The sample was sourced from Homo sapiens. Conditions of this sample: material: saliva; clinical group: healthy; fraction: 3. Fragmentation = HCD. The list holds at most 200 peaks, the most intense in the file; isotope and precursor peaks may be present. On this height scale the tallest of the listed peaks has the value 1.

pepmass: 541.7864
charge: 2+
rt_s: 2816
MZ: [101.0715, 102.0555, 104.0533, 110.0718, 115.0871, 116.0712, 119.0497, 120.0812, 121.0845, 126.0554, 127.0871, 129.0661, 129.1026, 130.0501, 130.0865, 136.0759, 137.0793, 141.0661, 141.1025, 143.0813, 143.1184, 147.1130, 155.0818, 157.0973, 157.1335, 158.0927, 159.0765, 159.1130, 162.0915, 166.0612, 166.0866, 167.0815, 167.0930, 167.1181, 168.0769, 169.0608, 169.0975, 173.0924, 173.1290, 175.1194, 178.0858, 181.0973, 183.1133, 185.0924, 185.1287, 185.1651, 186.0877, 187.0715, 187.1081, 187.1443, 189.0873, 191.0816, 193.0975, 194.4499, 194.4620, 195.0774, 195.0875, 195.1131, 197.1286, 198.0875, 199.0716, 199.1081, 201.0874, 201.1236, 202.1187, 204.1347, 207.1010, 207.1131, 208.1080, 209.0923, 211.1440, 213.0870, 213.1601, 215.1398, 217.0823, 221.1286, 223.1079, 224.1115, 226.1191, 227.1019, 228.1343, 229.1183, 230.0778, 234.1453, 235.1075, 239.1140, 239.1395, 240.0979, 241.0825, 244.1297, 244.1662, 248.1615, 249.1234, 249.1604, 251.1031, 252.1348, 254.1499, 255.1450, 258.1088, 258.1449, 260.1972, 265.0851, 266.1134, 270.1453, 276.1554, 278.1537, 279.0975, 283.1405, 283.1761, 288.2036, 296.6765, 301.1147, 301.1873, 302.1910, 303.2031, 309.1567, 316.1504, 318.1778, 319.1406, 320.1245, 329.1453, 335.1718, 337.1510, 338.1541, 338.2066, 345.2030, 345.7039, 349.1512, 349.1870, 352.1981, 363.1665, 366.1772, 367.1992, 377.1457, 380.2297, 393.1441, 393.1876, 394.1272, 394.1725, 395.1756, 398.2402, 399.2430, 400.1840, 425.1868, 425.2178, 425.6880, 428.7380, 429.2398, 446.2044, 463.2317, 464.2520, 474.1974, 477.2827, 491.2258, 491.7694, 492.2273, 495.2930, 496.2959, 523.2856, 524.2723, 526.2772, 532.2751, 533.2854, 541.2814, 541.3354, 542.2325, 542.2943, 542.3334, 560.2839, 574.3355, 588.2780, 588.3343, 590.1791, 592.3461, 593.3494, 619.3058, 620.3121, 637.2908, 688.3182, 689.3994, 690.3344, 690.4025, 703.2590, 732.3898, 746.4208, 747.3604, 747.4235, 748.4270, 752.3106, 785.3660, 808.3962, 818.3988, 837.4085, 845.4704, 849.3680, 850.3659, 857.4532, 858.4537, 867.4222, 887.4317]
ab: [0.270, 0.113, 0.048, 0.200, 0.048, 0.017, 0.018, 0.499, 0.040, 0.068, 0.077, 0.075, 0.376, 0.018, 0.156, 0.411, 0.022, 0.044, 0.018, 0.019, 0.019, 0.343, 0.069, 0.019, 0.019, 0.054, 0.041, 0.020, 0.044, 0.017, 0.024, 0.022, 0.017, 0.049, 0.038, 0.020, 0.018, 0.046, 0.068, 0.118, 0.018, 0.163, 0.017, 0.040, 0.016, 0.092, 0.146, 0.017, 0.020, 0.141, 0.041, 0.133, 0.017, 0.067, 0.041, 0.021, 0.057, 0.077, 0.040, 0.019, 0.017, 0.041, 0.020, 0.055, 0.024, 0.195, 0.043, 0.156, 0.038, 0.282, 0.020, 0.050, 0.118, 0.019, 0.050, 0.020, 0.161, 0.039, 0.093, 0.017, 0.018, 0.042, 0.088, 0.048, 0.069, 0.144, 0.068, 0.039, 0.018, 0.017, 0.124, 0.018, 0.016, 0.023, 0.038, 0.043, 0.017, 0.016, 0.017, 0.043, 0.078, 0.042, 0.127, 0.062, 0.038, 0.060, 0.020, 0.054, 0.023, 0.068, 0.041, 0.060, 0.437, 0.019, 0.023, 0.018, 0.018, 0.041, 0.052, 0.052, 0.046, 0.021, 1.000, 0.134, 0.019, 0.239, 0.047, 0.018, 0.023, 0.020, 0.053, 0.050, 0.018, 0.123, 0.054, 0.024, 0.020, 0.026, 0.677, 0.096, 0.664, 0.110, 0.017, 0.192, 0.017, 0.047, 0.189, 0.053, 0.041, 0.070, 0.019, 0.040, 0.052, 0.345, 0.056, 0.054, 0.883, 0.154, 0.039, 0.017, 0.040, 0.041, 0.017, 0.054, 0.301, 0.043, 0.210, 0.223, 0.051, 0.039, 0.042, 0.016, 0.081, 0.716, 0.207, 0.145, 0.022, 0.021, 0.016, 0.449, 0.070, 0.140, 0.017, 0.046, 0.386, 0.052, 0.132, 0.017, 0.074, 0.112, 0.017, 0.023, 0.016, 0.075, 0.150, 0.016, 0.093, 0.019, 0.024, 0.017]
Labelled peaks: y1 +K 147.1130, y2 +G 204.1347, y3 +P 301.1873, y4 +P 398.2402, y5 +P 495.2930, y6 +P 592.3461, y6^2+ 296.6765, y7 +P 689.3994, y7^2+ 345.2030, y8 +G 746.4208, b2 +[-17.0265]-QP 209.0923, b3 +Q 337.1510, b4 +G 394.1725, b5 +P 491.2258, b6 +P 588.2780, y1-H2O 129.1026, y1-NH3 130.0865, y2-NH3 187.1081, y3-H2O 283.1761, y4-H2O 380.2297, y9-NH3 857.4532, b2-H2O 191.0816, b3-H2O 319.1406, b3-NH3 320.1245, b4-NH3 377.1457, b5-NH3 474.1974, a2 181.0973, a3 309.1567, a4 366.1772, a5 463.2317, a6 560.2839, GP-CO internal 127.0871, GP internal 155.0818, QG-CO internal 158.0927, PP-CO internal 167.1181, QG internal 186.0877, PP internal 195.1131, PQ internal 226.1191, GPP internal 252.1348, PQG internal 283.1405, GPPP internal 349.1870, imm(Q) 101.0715, y3 isotope 302.1910, b3 isotope 338.1541, y7^2+ isotope 345.7039, b4 isotope 395.1756, y4 isotope 399.2430, b5 isotope 492.2273, y5 isotope 496.2959, y6 isotope 593.3494, y7 isotope 690.4025, y8 isotope 747.4235, y8 2nd isotope 748.4270, y9-NH3 isotope 858.4537
Plausible peptides:
- [-17.0265]-QPQGPPPPPGK 99%
Chemical formula: C50H75N13O14 | Theoretical neutral mass: 1081.5556 Da | Explained intensity: 55% | Bonds covered: 9 of 10